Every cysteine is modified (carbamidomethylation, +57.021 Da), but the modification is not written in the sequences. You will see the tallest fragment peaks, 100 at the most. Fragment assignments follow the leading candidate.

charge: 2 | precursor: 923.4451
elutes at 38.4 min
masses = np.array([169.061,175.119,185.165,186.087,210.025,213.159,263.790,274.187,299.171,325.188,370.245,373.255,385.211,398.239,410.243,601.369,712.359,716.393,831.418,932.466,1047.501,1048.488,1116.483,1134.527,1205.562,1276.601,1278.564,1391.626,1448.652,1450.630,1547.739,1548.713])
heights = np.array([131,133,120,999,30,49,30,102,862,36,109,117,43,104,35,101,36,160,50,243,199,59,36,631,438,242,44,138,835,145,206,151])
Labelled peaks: b2-NH3 at 169.061; y1 at 175.119; LV-CO internal at 185.165; b2 at 186.087; LV internal at 213.159; y2 at 274.187; b3 at 299.171; a4 at 370.245; y3 at 373.255; LVGD internal at 385.211; b4 at 398.239; y5 at 601.369; b8 at 712.359; y6 at 716.393; y7 at 831.418; y8 at 932.466; y9 at 1047.501; y10 at 1134.527; y11 at 1205.562; y12 at 1276.601; y13 at 1391.626; y14 at 1448.652
Putative peptide: GQLVGDAASDTDDEVVVR
Confidence: 0.99
Modified residues: none; Calculated monoisotopic mass: 1844.8752 Da; Mass error: +0.2 ppm; Share of listed intensity explained: 88%; Bonds covered: 15 of 17; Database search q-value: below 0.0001; Protein: Hydrolase (RAM_34090, A0A9R0P329); Protein positions: 212-229; Order not shown by the fragments: G1-Q2, E14-V15

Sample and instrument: Taxonomy: Amycolatopsis mediterranei S699. Sample details: material: cells. Cleaved with trypsin. MS/MS acquired on Q Exactive.